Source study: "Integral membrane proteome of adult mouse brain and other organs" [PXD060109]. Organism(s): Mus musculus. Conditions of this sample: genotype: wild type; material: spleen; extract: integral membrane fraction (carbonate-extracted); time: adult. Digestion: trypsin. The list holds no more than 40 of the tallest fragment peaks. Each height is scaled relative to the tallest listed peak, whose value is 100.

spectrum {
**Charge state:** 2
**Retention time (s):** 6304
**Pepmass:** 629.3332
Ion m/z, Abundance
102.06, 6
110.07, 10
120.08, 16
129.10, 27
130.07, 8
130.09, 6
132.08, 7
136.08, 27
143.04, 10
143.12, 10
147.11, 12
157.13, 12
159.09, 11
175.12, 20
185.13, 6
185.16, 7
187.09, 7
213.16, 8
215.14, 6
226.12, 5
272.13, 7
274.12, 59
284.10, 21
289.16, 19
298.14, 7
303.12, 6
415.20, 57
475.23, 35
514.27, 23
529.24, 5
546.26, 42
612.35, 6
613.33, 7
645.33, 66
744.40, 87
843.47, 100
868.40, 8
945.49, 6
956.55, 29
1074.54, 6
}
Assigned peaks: 175.12: y1, 289.16: y2, 475.23: y4, 546.26: y5, 645.33: y6, 744.40: y7, 843.47: y8, 956.55: y9, 415.20: b3, 514.27: b4, 613.33: b5, 272.13: y2-NH3, 529.24: y5-NH3, 284.10: b2-H2O, 274.12: a2, 185.16: int IV-CO, 213.16: int IV, 102.06: immonium E, 159.09: immonium W
Proposed sequence: DWIVVVAGENR [very high, 99%]
Elemental formula: C56H88N16O17
Monoisotopic mass: 1256.6513 Da
Intensity explained: 75%
Bonds covered: 8 of 10
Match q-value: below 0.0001
Protein match: Ferroportin (Slc40a1, Q9JHI9)
Organism: Mus musculus
Observed mass: 1256.652 Da
Order not shown by the fragments: D1-W2, G8-E9